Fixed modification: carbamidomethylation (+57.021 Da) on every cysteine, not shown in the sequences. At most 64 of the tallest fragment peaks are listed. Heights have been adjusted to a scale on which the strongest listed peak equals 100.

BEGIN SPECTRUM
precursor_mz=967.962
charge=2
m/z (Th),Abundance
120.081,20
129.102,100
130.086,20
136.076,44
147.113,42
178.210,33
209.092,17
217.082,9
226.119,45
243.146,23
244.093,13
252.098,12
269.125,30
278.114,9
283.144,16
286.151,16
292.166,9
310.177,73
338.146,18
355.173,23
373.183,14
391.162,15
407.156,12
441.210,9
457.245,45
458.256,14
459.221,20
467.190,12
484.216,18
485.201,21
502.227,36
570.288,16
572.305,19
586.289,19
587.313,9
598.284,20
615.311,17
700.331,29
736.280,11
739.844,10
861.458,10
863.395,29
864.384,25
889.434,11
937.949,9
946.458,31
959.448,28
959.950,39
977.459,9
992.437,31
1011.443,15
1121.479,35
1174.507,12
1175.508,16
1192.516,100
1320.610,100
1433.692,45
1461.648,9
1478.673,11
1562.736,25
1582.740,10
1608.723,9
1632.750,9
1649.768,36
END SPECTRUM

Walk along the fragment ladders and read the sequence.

The precursor's neutral mass is 1933.909 Da, given m/z 967.962 and charge 2+.

y series, C-terminal end first, starting from the mass of water plus a proton (19.018):
y1 147.113: +128.095 = K
y2 310.177: +163.064 = Y
y3 457.245: +147.068 = F
y4 586.289: +129.044 = E
y5 700.331: +114.042 = N
y6 863.395: +163.064 = Y
y7 992.437: +129.042 = E
y8 1121.479: +129.042 = E
y9 1192.516: +71.037 = A
y10 1320.610: +128.094 = K
y11 1433.692: +113.082 = L/I
y12 1562.736: +129.044 = E
y13 1649.768: +87.032 = S
Last y -> MH+ (whole peptide): 285.15 = possibly E + R, or V + W

Result: <285.15>SELKAEEYNEFYK, incomplete where a mass is shown. I and L are not distinguished.

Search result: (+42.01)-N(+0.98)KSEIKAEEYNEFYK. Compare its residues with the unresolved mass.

(+42.01)-N(+0.98)K weighs 285.132, for the gap of 285.15.
The whole peptide comes to 1933.895 Da, against 1933.909 measured.

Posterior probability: 90%
Labelled peaks: 120.081 [immonium F] | 129.102 [y1-H2O] | 130.086 [y1-NH3] | 136.076 [immonium Y] | 147.113 [y1] | 217.082 [int(SE)] | 244.093 [int(NE)] | 278.114 [int(YN)] | 292.166 [y2-H2O] | 310.177 [y2] | 391.162 [int(NEF)] | 407.156 [int(EYN)] | 457.245 [y3] | 458.256 [int(KSEI)] | 586.289 [y4] | 700.331 [y5] | 739.844 [b12^2] | 863.395 [y6] | 864.384 [y6 iso1] | 889.434 [y14^2] | 959.448 [precursor-NH3^2] | 959.950 [precursor-NH3^2 iso1] | 992.437 [y7] | 1121.479 [y8] | 1174.507 [y9-H2O] | 1175.508 [y9-H2O iso1] | 1192.516 [y9] | 1320.610 [y10] | 1433.692 [y11] | 1461.648 [b12-NH3] | 1478.673 [b12] | 1562.736 [y12] | 1608.723 [b13-NH3] | 1632.750 [y13-NH3] | 1649.768 [y13]